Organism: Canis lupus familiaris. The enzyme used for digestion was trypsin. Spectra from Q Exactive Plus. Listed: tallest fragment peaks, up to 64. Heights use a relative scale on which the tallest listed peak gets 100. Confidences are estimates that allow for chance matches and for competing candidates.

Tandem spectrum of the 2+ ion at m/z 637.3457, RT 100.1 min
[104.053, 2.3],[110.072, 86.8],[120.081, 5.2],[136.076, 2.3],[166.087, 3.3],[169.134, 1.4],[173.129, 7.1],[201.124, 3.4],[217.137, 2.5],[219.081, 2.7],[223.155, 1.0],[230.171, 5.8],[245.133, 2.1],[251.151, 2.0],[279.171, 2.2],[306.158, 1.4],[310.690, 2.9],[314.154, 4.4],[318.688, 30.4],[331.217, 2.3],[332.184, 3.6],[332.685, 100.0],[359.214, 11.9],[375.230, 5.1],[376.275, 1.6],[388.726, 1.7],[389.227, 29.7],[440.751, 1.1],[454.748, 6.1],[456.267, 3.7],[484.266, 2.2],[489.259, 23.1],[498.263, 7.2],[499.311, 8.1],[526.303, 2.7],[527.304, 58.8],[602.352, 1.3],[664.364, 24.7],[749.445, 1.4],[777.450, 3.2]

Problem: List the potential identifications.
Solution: [TMT6plex]-EPAHLMSLF
ID confidence: 0.99

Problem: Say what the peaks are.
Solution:
- y1 +F, 166.087
- y2 +L, 279.171
- b1 +[TMT6plex]-E, 359.214
- b2 +P, 456.267
- b3 +A, 527.304
- b4 +H, 664.364
- b4^2+, 332.685
- b5 +L, 777.450
- b5^2+, 389.227
- b6^2+ +M, 454.748
- b7^2+ +S, 498.263
- b7-18^2+, 489.259
- a1, 331.217
- a3, 499.311
- internal-SL-28, 173.129
- internal-SL, 201.124
- internal-LM-28, 217.137
- internal-MS, 219.081
- internal-HL-28, 223.155
- internal-LM, 245.133
- internal-HL, 251.151
- internal-PAH, 306.158
- immonium M, 104.053
- immonium H, 110.072
- immonium F, 120.081
- intact tag, 230.171

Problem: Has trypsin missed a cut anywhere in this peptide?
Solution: None present.

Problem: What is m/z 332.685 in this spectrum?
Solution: You are looking at b4^2+ at m/z 332.685, which corresponds to the first 4 residues (EPAH), charge 2+.